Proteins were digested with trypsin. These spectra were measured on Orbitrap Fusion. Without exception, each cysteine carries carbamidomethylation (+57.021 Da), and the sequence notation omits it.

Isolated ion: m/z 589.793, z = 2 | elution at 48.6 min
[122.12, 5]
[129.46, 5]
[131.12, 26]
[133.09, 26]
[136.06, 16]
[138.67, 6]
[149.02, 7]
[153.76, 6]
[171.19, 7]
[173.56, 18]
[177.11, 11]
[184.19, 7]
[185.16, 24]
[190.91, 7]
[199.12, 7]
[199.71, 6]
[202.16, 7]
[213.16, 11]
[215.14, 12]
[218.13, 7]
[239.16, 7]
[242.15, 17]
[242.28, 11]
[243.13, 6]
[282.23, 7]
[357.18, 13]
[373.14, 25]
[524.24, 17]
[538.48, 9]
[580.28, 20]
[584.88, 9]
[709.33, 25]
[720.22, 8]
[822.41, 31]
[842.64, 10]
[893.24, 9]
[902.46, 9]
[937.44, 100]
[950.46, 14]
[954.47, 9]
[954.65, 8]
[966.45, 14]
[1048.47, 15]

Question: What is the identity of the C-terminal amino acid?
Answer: Arginine, R.

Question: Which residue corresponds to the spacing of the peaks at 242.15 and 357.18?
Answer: The spacing of 115.03 matches aspartate (D), whose residue mass is 115.03.

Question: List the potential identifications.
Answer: LQDLENQYR (0.99)

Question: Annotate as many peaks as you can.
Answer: 242.15 = b2 | 357.18 = b3 | 524.24 = y8-H2O^2 | 580.28 = y4 | 709.33 = y5 | 822.41 = y6 | 937.44 = y7 | 1048.47 = y8-NH3

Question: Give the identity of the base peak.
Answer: m/z 937.44, ion y7, the last 7 residues (DLENQYR), charge 1+.

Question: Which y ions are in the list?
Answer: y4, y5, y6 and y7.

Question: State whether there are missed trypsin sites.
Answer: No missed cleavages.

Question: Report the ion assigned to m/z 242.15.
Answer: m/z 242.15 is assigned as b2, that is, the first 2 residues (LQ), charge 1+.